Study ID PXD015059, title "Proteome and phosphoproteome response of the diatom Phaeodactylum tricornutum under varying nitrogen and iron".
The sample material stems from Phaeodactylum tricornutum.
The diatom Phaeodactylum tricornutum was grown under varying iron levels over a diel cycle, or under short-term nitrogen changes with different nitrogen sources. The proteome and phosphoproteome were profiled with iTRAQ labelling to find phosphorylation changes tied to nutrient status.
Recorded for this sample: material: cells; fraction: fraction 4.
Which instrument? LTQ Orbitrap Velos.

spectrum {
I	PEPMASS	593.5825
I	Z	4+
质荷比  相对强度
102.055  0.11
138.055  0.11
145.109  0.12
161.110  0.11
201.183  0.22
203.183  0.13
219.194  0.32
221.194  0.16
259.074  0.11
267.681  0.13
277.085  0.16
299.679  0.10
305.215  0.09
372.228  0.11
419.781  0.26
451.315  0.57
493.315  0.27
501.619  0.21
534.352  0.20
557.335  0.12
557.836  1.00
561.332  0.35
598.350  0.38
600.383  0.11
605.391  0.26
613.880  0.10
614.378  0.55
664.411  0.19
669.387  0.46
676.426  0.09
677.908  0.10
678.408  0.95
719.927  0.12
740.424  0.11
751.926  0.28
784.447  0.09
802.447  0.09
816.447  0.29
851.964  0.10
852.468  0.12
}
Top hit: (itraq8)-TK(itraq8)FELQM(ox)EAAM(ox)K(itraq8) (0.99)
Theoretical neutral mass: 2370.3055 Da
Explained intensity: 70%
Cleavages seen: 10 of 11
Measured neutral mass: 2370.301 Da
Assigned peaks: {"Imm-E": 102.06, "int M(ox)E-H2O": 259.07, "y2-CH4SO++": 267.68, "int M(ox)E": 277.09, "y2++": 299.68, "cleaved tag": 305.22, "b2++": 419.78, "y1": 451.32, "b3++": 493.32, "y2-CH4SO": 534.35, "b4++": 557.84, "y2": 598.35, "y3-CH4SO": 605.39, "b5++": 614.38, "y3": 669.39, "y4-CH4SO": 676.43, "b6++": 678.41, "y4": 740.42, "b7++": 751.93, "b8++": 816.45, "b9++": 851.96, "b9++ isotope": 852.47}